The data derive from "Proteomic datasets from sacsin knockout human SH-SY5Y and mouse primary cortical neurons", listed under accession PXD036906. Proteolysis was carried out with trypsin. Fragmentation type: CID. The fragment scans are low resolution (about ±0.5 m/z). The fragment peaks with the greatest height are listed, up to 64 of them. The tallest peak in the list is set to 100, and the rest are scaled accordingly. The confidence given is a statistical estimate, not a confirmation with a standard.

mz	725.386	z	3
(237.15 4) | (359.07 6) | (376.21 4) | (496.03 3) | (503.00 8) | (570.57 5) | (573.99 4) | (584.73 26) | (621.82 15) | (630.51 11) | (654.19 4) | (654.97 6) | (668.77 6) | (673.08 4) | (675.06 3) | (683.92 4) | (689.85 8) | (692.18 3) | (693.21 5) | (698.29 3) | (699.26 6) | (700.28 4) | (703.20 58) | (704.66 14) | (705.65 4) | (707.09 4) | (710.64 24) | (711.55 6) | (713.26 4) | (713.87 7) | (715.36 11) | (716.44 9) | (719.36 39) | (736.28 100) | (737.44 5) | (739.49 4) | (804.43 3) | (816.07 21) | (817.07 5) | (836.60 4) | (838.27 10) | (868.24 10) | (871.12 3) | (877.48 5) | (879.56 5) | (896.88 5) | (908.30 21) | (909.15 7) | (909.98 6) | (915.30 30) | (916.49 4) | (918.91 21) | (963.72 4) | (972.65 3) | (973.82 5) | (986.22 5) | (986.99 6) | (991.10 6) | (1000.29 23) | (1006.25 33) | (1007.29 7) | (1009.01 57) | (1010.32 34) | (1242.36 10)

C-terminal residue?
Arginine, R.

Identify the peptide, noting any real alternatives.
(tmt)-EGSAELVPRPAPSSAGTYR
P(correct): 99%

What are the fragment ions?
* 359.07 = b1
* 496.03 = y4
* 503.00 = b3
* 573.99 = b4
* 584.73 = b9++
* 621.82 = y12-NH3++ or y12-H2O++
* 630.51 = y12++
* 654.19 = y6
* 668.77 = b11++
* 703.20 = b5
* 719.36 = precursor-H2O+++
* 736.28 = y14++
* 804.43 = b14++
* 816.07 = b6
* 817.07 = b6 isotope
* 838.27 = y8
* 868.24 = b16++
* 908.30 = y18++
* 915.30 = b7
* 916.49 = b7 isotope
* 918.91 = b17++
* 1000.29 = b18++
* 1006.25 = y10
* 1007.29 = y10 isotope
* 1242.36 = y12-NH3

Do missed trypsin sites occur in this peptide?
No.

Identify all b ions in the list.
b1, b3, b4, b5, b6, b7, b9, b11, b14, b16, b17 and b18.

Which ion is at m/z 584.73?
The peak at m/z 584.73 belongs to b9++, i.e. the first 9 residues (EGSAELVPR), charge 2+.